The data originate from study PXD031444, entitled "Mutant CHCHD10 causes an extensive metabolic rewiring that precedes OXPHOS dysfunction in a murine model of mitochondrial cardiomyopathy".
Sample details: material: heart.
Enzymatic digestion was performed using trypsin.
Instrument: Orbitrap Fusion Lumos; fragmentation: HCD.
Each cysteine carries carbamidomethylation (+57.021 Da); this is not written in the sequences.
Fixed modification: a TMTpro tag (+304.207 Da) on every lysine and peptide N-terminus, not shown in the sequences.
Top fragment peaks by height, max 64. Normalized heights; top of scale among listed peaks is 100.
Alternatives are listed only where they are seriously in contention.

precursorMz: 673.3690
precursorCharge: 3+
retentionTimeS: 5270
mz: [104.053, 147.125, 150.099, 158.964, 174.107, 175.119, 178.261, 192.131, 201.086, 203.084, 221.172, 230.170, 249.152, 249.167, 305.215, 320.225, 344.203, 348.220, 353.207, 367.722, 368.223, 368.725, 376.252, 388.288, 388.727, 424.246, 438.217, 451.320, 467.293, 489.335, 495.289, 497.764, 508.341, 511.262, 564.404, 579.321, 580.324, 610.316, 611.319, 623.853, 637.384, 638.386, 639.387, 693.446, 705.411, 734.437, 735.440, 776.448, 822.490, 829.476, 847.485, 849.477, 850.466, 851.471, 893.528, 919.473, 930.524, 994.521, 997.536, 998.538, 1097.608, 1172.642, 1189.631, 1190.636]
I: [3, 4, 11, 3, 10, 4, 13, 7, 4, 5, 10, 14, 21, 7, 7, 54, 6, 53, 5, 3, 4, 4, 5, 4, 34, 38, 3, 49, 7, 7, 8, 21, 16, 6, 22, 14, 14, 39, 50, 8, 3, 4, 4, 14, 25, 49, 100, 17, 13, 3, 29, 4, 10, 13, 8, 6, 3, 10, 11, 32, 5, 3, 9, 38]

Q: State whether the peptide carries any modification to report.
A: Yes. Present: oxidation on M7.

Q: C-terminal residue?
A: Lysine, K.

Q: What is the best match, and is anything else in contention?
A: AITDAAM(ox)MAEELK
How sure: secure

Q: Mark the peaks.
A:
104.053 immonium M
305.215 cleaved tag
376.252 b1
451.320 y1
489.335 b2
564.404 y2
693.446 y3
705.411 b4
776.448 b5
822.490 y4
829.476 b6-H2O
847.485 b6
893.528 y5
930.524 b7-CH4SO
994.521 b7

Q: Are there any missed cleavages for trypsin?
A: None were missed.

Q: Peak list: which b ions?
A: b1, b2, b4, b5, b6 and b7.

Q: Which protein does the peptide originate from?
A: Myosin-2 (Myh2, G3UW82), residues 1765 to 1777; it is shared, with other genes numbering 8.

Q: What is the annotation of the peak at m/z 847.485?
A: m/z 847.485 is due to b6, that is, the first 6 residues (AITDAA), charge 1+.